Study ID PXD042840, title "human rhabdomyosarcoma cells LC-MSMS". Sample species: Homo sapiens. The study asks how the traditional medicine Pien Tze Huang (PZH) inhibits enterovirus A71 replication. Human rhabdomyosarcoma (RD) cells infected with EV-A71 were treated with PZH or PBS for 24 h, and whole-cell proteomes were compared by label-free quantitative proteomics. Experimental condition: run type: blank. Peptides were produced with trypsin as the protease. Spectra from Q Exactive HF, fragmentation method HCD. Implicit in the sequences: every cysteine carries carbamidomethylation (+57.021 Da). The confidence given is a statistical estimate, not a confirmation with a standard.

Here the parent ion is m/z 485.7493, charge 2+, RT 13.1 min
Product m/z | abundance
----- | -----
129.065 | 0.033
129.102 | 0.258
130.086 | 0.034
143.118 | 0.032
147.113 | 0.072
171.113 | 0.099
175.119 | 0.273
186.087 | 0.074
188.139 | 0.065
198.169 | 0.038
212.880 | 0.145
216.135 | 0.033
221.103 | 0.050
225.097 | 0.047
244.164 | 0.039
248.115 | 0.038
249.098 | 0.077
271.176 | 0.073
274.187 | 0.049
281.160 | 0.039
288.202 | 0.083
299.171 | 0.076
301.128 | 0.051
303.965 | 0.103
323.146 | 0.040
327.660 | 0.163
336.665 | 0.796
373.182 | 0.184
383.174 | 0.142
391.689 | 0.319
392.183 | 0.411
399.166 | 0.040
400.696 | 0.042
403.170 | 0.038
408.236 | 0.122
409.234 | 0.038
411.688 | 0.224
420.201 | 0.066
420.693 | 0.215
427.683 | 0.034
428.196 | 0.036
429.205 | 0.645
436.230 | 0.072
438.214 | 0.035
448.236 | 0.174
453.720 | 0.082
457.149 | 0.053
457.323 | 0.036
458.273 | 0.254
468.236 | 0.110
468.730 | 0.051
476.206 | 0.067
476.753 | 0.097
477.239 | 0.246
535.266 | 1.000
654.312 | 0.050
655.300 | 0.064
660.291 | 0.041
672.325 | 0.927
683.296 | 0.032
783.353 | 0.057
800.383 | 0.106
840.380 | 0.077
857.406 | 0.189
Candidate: LGQHSCLR (99%)
Mods: only the fixed ones; Chemical formula: C39H67N15O12S; Monoisotopic mass: 969.4814 Da; Bond coverage: 7 of 7; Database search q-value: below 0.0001; Protein's organism: Homo sapiens; Observed mass: 969.484 Da
Explained peaks:
y4: 535.27
y5: 672.33
y5²⁺: 336.67
y7²⁺: 429.21
y6-NH3²⁺: 392.18
y6-H2O²⁺: 391.69
y1: 175.12
precursor-NH3²⁺: 477.24
y7-NH3²⁺: 420.69
y7: 857.41
y3: 448.24
y5-H2O²⁺: 327.66
a4: 408.24
y6: 800.38
b2: 171.11
y2: 288.20
y7-NH3: 840.38
b3: 299.17
int GQ: 186.09
a3: 271.18
b4: 436.23
y7-H2O²⁺: 420.20
y5-NH3: 655.30
y6-NH3: 783.35
y5-H2O: 654.31
int HS: 225.10
y6²⁺: 400.70
int GQH: 323.15
b3-H2O: 281.16
a2: 143.12
b6: 683.30